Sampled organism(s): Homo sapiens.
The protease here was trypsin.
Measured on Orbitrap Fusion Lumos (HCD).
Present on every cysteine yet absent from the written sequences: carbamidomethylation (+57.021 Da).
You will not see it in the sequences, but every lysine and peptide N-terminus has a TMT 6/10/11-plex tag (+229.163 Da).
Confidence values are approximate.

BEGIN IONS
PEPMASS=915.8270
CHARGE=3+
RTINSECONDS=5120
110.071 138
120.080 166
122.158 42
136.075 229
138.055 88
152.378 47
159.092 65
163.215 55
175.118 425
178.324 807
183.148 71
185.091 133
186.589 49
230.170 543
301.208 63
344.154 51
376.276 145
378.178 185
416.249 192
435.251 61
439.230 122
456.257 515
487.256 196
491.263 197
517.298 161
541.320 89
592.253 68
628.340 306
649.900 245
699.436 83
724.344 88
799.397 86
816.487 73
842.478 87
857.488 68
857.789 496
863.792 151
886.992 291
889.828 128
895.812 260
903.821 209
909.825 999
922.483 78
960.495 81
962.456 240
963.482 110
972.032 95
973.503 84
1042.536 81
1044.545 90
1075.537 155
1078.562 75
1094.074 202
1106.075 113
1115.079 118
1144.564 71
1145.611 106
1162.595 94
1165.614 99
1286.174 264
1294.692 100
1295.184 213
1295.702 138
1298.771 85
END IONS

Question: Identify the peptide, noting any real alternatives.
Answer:
1. WTPVIKDVMEDAVEDRLDR, firm

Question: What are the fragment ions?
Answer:
159.092 imm. W
175.118 y(1)
230.170 intact tag
416.249 b(1)
487.256 y(8)^2+
517.298 b(2)
541.320 y(4)-18
649.900 b(7)^2+
699.436 b(8)^2+
724.344 y(12)^2+
886.992 b(11)^2+
909.825 parent-18^3+
960.495 y(14)^2+
972.032 b(13)^2+
973.503 y(8)
1094.074 b(15)^2+
1106.075 y(17)-18^2+
1115.079 y(17)^2+
1165.614 y(18)^2+
1286.174 b(18)^2+
1298.771 b(7)

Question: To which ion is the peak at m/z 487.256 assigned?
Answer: The m/z 487.256 peak is y(8)^2+, meaning the last 8 residues (AVEDRLDR), charge 2+.

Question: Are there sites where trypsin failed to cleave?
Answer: The count is 2, after K6 and R16.